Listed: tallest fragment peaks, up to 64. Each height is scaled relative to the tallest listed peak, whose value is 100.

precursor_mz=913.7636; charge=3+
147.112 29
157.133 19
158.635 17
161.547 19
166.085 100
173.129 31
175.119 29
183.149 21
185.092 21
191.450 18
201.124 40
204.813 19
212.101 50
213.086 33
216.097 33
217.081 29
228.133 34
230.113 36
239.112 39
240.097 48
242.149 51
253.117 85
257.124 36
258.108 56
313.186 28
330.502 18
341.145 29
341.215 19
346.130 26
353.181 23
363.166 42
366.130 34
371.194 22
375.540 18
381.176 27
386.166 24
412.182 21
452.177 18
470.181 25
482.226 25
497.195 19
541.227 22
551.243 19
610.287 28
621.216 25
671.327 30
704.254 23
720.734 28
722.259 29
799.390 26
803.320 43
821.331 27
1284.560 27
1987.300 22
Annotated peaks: 166.085: y1+; 217.081: b2+; 253.117: y2+; 313.186: internal-QAL; 353.181: internal-EQL-H2O; 363.166: y3-H2O+; 371.194: internal-EQL; 381.176: y3+; 386.166: internal-QQE; 621.216: b5+; 704.254: b6-H2O+; 722.259: b6+; 803.320: b7-H2O+; 821.331: b7+
Assignment: SEEM[+15.9949]QTVQQEQLLQETQALQQSF 0.90
Chemical formula: C114H183N31O45S
Theoretical neutral mass: 2738.2705 Da
Share of listed intensity explained: 32%
Protein's organism: Homo sapiens
Precursor neutral mass: 2738.269 Da
Peptide ends: one end was not made by the enzyme

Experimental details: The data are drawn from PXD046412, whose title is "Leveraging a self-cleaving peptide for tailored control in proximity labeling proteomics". The sample analysed here came from Homo sapiens. Recorded for this sample: material: cells; extract: streptavidin pull-down of biotinylated proteins. Digestion was done with trypsin. The instrument used was Q Exactive HF. The peak lists were processed by MaxQuant, which moves fragments of known charge to their 1+ m/z.